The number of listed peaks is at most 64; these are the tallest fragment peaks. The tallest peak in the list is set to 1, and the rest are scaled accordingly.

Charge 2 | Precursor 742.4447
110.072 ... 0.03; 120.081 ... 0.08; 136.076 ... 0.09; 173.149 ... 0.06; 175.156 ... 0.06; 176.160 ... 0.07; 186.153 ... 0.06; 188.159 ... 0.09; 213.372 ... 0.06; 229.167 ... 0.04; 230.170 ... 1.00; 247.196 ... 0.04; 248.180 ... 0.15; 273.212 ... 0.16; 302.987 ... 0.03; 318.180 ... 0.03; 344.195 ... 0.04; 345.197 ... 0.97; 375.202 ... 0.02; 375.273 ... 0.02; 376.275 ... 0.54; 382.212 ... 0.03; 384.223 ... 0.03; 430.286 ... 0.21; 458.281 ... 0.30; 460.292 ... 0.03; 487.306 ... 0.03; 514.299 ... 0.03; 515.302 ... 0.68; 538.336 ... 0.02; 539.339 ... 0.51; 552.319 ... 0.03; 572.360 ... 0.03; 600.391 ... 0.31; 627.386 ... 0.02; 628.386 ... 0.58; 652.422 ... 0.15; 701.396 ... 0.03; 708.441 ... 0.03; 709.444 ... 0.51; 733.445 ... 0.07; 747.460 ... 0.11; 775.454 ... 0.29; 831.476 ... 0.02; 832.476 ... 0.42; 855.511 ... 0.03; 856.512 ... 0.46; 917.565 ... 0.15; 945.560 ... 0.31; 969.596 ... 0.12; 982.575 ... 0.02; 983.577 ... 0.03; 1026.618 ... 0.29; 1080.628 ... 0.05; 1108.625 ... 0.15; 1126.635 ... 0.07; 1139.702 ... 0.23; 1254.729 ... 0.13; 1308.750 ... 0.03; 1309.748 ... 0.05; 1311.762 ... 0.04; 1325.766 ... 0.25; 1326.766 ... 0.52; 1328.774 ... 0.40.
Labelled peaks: y1 at 376.275, y2 at 539.339, y3 at 652.422, y4 at 709.444, y5 at 856.512, y6 at 969.596, y7 at 1026.618, y8 at 1139.702, b1 at 345.197, b2 at 458.281, b3 at 515.302, b4 at 628.386, b5 at 775.454, b6 at 832.476, b7 at 945.560, b8 at 1108.625, a2 at 430.286, a3 at 487.306, a4 at 600.391, a5 at 747.460, a7 at 917.565, a8 at 1080.628, prec-H2O++ at 733.445, GLF internal at 318.180, GLFG internal at 375.202, immonium F at 120.081, immonium Y at 136.076, intact tag at 230.170
Sequences that fit:
1) [+229.1629]-DLGLFGLYK[+229.1629], firm, 99%
Mods: a TMT 6/10/11-plex tag on the N-terminus and a TMT 6/10/11-plex tag on K9
Precursor error: -7.0 ppm
Share of listed intensity explained: 76%
Bond coverage: 8 of 8
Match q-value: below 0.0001
Protein: Solute carrier family 25 member 12 (SLC25A12, F6Z6J3)
Location: 488-496
Organism: Equus caballus

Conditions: The sample is from Equus caballus. The digest was prepared with trypsin. Note that the instrument was Q Exactive HF.